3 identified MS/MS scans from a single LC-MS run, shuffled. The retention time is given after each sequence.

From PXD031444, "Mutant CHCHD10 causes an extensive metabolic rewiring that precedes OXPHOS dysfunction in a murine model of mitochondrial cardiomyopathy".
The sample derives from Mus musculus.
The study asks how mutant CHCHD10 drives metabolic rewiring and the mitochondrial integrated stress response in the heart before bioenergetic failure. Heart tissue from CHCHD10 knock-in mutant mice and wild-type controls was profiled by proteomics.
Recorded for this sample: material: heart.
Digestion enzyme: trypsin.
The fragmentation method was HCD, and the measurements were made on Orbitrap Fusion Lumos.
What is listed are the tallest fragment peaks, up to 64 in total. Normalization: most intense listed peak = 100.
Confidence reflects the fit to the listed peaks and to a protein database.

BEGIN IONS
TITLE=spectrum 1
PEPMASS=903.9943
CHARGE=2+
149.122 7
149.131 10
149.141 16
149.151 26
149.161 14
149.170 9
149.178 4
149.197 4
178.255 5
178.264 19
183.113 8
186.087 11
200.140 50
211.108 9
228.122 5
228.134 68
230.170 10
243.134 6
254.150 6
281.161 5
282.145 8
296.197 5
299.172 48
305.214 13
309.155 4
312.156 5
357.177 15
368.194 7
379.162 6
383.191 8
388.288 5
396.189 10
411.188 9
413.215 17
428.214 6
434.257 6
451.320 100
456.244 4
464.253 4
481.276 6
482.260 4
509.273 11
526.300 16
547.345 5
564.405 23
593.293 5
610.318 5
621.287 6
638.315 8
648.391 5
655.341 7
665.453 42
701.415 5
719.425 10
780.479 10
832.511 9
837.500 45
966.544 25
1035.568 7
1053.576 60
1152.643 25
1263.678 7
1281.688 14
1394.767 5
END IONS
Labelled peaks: y1 +K(+304.21) at 451.320; y2 +I at 564.405; y3 +T at 665.453; y4 +D at 780.479; y5 +G at 837.500; y6 +E at 966.544; y7 +S at 1053.576; y8 +V at 1152.643; y9 +E at 1281.688; y10 +L at 1394.767; b2 +NL at 228.134; b3 +A at 299.172; b4 +N at 413.215; b5 +L at 526.300; b6 +E at 655.341; y7-H2O at 1035.568; y9-H2O at 1263.678; b2-NH3 at 211.108; b3-H2O at 281.161; b3-NH3 at 282.145; b4-NH3 at 396.189; b5-NH3 at 509.273; b6-NH3 at 638.315; a2 at 200.140; AN internal at 186.087; LE internal at 243.134; NLE internal at 357.177; ANLE internal at 428.214; NLEV internal at 456.244; intact tag at 305.214
Assignment: NLANLEVSEGDTIK(+304.21) [99%]
Elution time: 54.6 minutes

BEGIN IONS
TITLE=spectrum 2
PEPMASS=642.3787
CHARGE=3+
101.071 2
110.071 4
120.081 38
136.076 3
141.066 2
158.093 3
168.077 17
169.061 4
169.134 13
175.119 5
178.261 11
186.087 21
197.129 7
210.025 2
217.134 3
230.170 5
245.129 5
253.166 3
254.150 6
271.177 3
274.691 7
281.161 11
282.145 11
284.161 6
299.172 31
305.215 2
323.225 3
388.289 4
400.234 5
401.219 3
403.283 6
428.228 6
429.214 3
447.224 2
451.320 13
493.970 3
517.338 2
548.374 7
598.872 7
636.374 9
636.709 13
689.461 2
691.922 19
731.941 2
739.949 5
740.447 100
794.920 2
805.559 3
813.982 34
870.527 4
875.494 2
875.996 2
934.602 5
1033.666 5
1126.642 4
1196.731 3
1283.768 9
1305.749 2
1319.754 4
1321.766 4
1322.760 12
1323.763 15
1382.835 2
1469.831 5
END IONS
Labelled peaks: y1 +R at 175.119; y4 +VVK(+304.21) at 805.559; y4++ at 403.283; y5 +E at 934.602; y6 +V at 1033.666; y6++ at 517.338; y7 +Y at 1196.731; y7++ at 598.872; y8 +S at 1283.768; y9 +V at 1382.835; y9++ at 691.922; y10++ +P at 740.447; y11++ +F at 813.982; y12++ +I at 870.527; b2 +QG at 186.087; b3 +I at 299.172; y3-NH3 at 689.461; y10-NH3++ at 731.941; b2-H2O at 168.077; b2-NH3 at 169.061; b3-H2O at 281.161; b3-NH3 at 282.145; b4-H2O at 428.228; b4-NH3 at 429.214; a1 at 101.071; a2 at 158.093; a3 at 271.177; precursor-H2O+++ at 636.374; precursor-NH3+++ at 636.709; PV-CO internal at 169.134; PV internal at 197.129; FP-CO internal at 217.134; FP internal at 245.129; PVS internal at 284.161; PVSY internal at 447.224; imm F at 120.081; imm Y at 136.076; intact tag at 305.215
Assignment: QGIFPVSYVEVVK(+304.21)R [99%]
Elution time: 73.2 minutes

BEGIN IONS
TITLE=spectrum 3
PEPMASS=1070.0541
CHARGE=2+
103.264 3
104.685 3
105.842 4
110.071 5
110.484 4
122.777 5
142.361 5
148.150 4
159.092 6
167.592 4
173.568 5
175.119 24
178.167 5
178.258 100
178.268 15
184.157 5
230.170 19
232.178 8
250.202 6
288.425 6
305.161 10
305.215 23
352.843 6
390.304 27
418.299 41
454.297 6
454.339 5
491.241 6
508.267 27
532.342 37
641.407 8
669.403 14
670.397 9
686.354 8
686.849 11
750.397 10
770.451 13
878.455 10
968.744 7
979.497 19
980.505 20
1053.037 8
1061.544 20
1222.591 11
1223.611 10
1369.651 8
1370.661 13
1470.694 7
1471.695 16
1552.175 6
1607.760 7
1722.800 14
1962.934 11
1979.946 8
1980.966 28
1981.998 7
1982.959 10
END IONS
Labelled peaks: y1 +R at 175.119; y3 +WF at 508.267; y5 +IE at 750.397; y6 +Q at 878.455; y7 +T at 979.497; y9 +NE at 1222.591; y10 +F at 1369.651; y11 +T at 1470.694; y12 +H at 1607.760; b1 +(+304.21)-L at 418.299; b2 +N at 532.342; b3 +H at 669.403; b4 +T at 770.451; y2-NH3 at 305.161; y3-NH3 at 491.241; b9-H2O++ at 686.354; b9-NH3++ at 686.849; a1 at 390.304; a3 at 641.407; precursor-NH3++ at 1061.544; imm H at 110.071; imm W at 159.092; intact tag at 305.215; y7 M+1 at 980.505; y10 M+1 at 1370.661
Assignment: (+304.21)-LNHTFNETQIEWFR [99%]
Elution time: 72.8 minutes